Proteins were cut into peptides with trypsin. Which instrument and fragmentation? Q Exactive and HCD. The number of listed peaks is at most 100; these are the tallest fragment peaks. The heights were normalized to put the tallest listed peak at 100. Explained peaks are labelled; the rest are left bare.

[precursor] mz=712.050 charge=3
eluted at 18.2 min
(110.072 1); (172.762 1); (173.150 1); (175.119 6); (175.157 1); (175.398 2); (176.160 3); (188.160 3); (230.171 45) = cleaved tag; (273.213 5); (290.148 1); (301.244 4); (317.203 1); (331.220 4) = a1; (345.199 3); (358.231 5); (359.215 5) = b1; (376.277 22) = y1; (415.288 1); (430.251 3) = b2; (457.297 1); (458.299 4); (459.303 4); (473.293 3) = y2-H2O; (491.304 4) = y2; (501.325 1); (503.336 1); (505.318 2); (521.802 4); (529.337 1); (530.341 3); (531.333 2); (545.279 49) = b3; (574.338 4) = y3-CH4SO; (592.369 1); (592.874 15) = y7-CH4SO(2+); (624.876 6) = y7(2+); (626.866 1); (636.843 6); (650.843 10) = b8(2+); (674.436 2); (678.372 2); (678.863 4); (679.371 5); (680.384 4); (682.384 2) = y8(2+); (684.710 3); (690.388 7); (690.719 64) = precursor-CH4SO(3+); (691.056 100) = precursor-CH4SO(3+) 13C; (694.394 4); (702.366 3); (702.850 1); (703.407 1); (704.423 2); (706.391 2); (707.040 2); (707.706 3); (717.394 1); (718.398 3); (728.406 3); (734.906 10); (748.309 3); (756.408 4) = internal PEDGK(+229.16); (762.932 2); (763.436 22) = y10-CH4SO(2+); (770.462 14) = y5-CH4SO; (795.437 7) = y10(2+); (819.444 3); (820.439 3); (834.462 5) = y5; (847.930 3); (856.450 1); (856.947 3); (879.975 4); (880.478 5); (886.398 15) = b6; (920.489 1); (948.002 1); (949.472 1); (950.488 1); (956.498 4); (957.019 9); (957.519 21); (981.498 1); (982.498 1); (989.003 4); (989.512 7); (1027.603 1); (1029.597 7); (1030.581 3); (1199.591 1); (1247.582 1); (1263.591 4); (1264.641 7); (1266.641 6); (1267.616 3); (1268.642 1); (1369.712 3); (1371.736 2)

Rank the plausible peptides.
(+229.16)-EADPEDGK(+229.16)PVM(+15.99)DK(+229.16) (very high)

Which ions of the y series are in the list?
y1, y2, y5, y7, y8 and y10.

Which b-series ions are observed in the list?
b1, b2, b3, b6 and b8.

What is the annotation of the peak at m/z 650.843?
You are looking at b8(2+) at m/z 650.843, which corresponds to the first 8 residues (EADPEDGK), charge 2+.